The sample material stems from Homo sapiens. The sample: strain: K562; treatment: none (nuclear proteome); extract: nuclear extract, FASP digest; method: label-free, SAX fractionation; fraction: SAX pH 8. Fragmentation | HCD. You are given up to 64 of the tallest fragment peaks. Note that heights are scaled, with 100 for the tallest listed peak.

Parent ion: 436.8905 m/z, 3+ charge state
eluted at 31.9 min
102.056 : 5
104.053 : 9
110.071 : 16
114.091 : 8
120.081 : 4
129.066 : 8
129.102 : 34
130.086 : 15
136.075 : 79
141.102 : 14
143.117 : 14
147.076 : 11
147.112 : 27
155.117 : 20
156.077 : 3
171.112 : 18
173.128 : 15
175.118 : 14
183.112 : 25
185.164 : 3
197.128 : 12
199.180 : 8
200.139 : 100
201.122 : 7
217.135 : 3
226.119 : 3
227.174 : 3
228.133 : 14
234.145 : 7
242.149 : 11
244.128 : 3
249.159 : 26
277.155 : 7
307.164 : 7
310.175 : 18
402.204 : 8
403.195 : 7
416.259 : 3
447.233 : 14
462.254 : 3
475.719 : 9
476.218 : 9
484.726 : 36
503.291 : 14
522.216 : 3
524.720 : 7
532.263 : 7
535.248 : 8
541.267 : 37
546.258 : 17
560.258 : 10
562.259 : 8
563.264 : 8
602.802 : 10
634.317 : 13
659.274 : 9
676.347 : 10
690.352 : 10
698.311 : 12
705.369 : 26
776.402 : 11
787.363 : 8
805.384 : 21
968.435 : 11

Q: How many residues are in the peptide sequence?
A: Peptide length = 10 residues.

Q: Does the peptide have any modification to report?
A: No modification to report.

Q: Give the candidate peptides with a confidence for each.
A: NILYDKDHYK (near certain)

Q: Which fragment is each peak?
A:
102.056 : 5 ?
104.053 : 9 ?
110.071 : 16 imm H
114.091 : 8 ?
120.081 : 4 ?
129.066 : 8 ?
129.102 : 34 y1-H2O
130.086 : 15 y1-NH3
136.075 : 79 imm Y
141.102 : 14 ?
143.117 : 14 ?
147.076 : 11 y2-NH3^2
147.112 : 27 y1
155.117 : 20 ?
156.077 : 3 ?
171.112 : 18 ?
173.128 : 15 ?
175.118 : 14 ?
183.112 : 25 ?
185.164 : 3 ?
197.128 : 12 ?
199.180 : 8 int. IL-CO
200.139 : 100 a2
201.122 : 7 ?
217.135 : 3 ?
226.119 : 3 ?
227.174 : 3 int. IL
228.133 : 14 b2
234.145 : 7 ?
242.149 : 11 ?
244.128 : 3 int. DK
249.159 : 26 int. LY-CO
277.155 : 7 int. LY
307.164 : 7 ?
310.175 : 18 y2
402.204 : 8 ?
403.195 : 7 y6^2
416.259 : 3 ?
447.233 : 14 y3
462.254 : 3 ?
475.719 : 9 y7-H2O^2
476.218 : 9 y7-H2O^2+i
484.726 : 36 y7^2
503.291 : 14 ?
522.216 : 3 int. YDKD
524.720 : 7 ?
532.263 : 7 y8-H2O^2
535.248 : 8 ?
541.267 : 37 y8^2
546.258 : 17 ?
560.258 : 10 ?
562.259 : 8 y4
563.264 : 8 ?
602.802 : 10 ?
634.317 : 13 ?
659.274 : 9 ?
676.347 : 10 ?
690.352 : 10 y5
698.311 : 12 ?
705.369 : 26 ?
776.402 : 11 ?
787.363 : 8 y6-H2O
805.384 : 21 y6
968.435 : 11 y7

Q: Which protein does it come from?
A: GTP-binding protein 4 (GTPBP4, Q9BZE4), residues 84 to 93.